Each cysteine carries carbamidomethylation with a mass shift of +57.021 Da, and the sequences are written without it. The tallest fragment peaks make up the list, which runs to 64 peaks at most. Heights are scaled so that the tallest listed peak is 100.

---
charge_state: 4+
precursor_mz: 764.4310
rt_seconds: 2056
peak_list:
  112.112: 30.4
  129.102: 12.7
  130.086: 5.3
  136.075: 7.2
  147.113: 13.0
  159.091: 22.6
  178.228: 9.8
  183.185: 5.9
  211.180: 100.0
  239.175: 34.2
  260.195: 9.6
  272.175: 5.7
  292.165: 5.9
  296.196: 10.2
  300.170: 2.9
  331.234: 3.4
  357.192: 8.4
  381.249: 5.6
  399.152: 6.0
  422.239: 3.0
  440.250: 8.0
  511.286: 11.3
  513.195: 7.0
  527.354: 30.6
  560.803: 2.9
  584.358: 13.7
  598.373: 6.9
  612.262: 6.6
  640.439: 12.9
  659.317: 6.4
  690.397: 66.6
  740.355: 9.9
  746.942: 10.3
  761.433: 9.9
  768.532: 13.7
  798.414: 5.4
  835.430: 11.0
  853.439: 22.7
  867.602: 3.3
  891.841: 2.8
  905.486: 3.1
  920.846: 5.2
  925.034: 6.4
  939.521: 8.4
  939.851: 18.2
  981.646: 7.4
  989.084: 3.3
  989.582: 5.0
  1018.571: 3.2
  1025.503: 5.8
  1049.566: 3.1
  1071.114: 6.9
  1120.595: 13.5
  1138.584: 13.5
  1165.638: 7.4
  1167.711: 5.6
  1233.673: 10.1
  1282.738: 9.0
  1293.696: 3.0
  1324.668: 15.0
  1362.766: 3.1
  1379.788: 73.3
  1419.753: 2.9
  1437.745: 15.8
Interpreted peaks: y1 +K at 147.113 | y2 +I at 260.195 | y3 +A at 331.234 | y5 +PV at 527.354 | y6 +I at 640.439 | y7 +K at 768.532 | y8 +V at 867.602 | y9 +N at 981.646 | y11 +GE at 1167.711 | y11²⁺ at 584.358 | y12 +D at 1282.738 | y13 +P at 1379.788 | y13²⁺ at 690.397 | y14²⁺ +I at 746.942 | y17²⁺ +GIW at 925.034 | y18²⁺ +K at 989.084 | y27³⁺ at 939.521 | b2 +(+26)-VL at 239.175 | b3 +G at 296.196 | b5 +SG at 440.250 | b6 +A at 511.286 | y1-H2O at 129.102 | y1-NH3 at 130.086 | b5-H2O at 422.239 | b9-H2O at 798.414 | a2 at 211.180 | int. IW-CO at 272.175 | int. YK at 292.165 | int. IW at 300.170 | int. GIW at 357.192 | int. IPVA at 381.249 | int. PDGE at 399.152 | int. PDGEN at 513.195 | int. PDGENV at 612.262 | imm. Y at 136.075 | imm. W at 159.091 | y27³⁺ 13C at 939.851 | y18²⁺ 13C at 989.582
Suggested sequence: (+26)-VLGSGAFGTVYKGIWIPDGENVKIPVAIK, 0.85; something unlisted, 0.15
Share of listed intensity explained: 72% | Cleavages seen: 18 of 28 | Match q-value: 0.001 | Protein: Receptor tyrosine-protein kinase erbB-2 (ERBB2, P04626) | Measured neutral mass: 3053.695 Da | Order taken from the database: V1-L2, S4-G5, F7-Y11, G13-W15, G19-E20, P25-V26

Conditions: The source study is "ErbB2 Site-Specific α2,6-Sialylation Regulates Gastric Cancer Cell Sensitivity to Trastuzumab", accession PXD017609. The sample was prepared from Homo sapiens. Recorded for this sample: material: ErbB2 immunoprecipitate, gel band. Proteins were cut into peptides with trypsin. Fragment spectra were generated by HCD and measured on Orbitrap Fusion.